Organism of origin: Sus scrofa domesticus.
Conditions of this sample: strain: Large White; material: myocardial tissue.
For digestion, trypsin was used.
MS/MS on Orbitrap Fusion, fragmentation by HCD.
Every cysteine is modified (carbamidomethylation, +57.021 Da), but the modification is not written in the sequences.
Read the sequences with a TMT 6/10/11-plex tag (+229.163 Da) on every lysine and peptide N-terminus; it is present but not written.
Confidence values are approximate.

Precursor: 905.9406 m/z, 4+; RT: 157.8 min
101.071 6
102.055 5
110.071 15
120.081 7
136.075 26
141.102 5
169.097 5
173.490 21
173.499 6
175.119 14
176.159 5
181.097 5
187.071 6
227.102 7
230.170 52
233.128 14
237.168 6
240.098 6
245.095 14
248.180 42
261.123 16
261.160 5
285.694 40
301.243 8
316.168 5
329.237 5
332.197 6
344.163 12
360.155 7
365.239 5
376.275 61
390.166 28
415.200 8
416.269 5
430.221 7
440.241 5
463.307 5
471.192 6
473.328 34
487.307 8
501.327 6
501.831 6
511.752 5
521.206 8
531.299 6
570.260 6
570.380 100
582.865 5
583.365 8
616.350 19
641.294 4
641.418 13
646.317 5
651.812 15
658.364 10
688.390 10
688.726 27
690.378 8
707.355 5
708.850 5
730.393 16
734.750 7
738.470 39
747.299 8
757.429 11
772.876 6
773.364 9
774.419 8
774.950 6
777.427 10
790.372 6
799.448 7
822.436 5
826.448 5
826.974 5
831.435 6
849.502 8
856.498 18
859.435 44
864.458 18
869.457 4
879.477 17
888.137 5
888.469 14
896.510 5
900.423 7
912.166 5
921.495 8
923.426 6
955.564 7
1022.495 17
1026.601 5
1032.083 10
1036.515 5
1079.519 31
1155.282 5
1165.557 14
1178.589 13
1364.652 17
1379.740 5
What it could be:
1) VSAENEYGVGEPYEMPEPM[+15.9949]VATEQPAPPK - 60%
2) VSAENEYGVGEPYEM[+15.9949]PEPMVATEQPAPPK - 40%
The peaks do not settle the modification site.
Observed mass: 3619.733 Da
Assignments (top candidate): 101.071: immonium Q; 102.055: immonium E; 136.075: immonium Y; 141.102: int(PA-CO); 169.097: int(PA); 187.071: int(GE); 227.102: int(EP); 230.170: whole tag; 233.128: int(PY-CO); 237.168: y2 2+; 245.095: int(PM[+15.9949]); 261.123: int(PY); 285.694: y3 2+; 301.243: a1; 329.237: b1; 344.163: int(PM[+15.9949]V); 376.275: y1; 390.166: int(EPY); 415.200: int(PM[+15.9949]VA); 416.269: b2; 471.192: int(PEPM[+15.9949]); 473.328: y2; 487.307: b3; 521.206: int(PYEM); 570.260: int(PEPM[+15.9949]V); 570.380: y3; 616.350: b4; 641.294: int(PEPM[+15.9949]VA); 641.418: y4; 730.393: b5; 738.470: y5; 747.299: int(PYEMPE); 831.435: a6; 849.502: y6-NH3; 859.435: b6; 1022.495: b7; 1079.519: b8; 1178.589: b9; 1364.652: b11